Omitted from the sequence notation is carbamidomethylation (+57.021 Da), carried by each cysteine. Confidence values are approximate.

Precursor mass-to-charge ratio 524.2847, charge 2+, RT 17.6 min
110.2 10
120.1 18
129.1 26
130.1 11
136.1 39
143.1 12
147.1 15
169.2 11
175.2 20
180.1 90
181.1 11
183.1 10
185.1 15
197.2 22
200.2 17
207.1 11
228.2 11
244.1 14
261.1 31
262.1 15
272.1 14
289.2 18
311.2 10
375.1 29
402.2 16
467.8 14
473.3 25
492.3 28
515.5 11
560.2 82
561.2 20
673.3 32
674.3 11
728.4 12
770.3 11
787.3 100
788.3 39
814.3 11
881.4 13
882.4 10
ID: LM[Oxidation]NLSALGGR [almost certain]
PTMs: oxidation on M2
Calculated mass: 1046.5543 Da
Precursor error: +0.6 ppm
Source protein: Integrator complex subunit 2 (IntS2, Q9VX31)
Position in protein: 627-636
Peaks accounted for: 175.2 (y1), 261.1 (b2), 272.1 (y3-NH3), 289.2 (y3), 375.1 (b3), 402.2 (y4), 467.8 (y9++), 473.3 (y5), 515.5 (parent-H2O++), 560.2 (y6), 561.2 (y6 M+1), 673.3 (y7), 674.3 (y7 M+1), 787.3 (y8), 788.3 (y8 M+1)

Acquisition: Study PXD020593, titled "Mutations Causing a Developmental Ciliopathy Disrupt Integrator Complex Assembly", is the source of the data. Species listed for the study: Drosophila melanogaster and Homo sapiens. Sample conditions: strain: S2. Cleavage enzyme: trypsin. Acquisition was done on Orbitrap Fusion. Fragments were measured at unit resolution, so match them within 0.5 m/z.